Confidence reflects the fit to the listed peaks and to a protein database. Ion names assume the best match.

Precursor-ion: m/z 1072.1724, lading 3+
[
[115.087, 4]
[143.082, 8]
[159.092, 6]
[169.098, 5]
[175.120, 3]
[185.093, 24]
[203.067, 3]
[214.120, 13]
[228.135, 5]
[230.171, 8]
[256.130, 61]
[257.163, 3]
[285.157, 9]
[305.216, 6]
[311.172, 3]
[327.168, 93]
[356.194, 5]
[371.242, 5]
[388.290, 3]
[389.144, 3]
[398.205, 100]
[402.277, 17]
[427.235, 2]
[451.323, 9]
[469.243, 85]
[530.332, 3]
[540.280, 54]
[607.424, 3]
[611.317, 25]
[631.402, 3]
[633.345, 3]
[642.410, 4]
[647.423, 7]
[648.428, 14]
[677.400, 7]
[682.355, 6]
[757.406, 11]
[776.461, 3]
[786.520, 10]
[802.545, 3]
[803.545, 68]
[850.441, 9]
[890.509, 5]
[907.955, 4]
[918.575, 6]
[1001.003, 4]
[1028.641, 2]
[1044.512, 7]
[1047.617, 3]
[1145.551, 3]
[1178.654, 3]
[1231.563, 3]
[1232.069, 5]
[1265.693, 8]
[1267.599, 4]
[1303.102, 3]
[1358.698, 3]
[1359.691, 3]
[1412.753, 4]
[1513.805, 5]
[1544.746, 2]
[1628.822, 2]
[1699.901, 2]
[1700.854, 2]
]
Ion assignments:
  451.32 y1 +K[+304.2071]
  607.42 y2 +R
  803.55 y4 +PV
  402.28 y4++
  918.58 y5 +D
  1047.62 y6 +E
  1178.65 y7 +M
  1265.69 y8 +S
  633.35 y8++
  1412.75 y9 +F
  1513.81 y10 +T
  757.41 y10++
  1628.82 y11 +D
  850.44 y12++ +A
  907.96 y13++ +D
  1044.51 y15++ +SW
  1231.56 y19++
  185.09 b2 +[+42.0106]-AA
  256.13 b3 +A
  327.17 b4 +A
  398.21 b5 +A
  469.24 b6 +A
  540.28 b7 +A
  611.32 b8 +A
  682.36 b9 +A
  786.52 y4-NH3
  228.14 a3
  115.09 int AA-CO
  143.08 int AA
  203.07 int DS
  214.12 int AAA
  285.16 int AAAA
  389.14 int DSW
  159.09 W immonium
  305.22 intact tag
  1232.07 y19++ isotope
Peptide matches:
1) [+42.0106]-AAAAAAAAAAGDSDSWDADTFSMEDPVRK[+304.2071] (99%)
Elemental formula: C130[13C]7H209N35[15N]2O50S
Error: +3.4 ppm
Explained intensity: 86%
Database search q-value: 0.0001
Measured neutral mass: 3213.495 Da

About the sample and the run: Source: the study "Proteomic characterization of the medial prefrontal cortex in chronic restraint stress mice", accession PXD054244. Material from Mus musculus was analysed. Experimental condition: material: medial prefrontal cortex. Protease used: trypsin. Instrument | Orbitrap Fusion Lumos.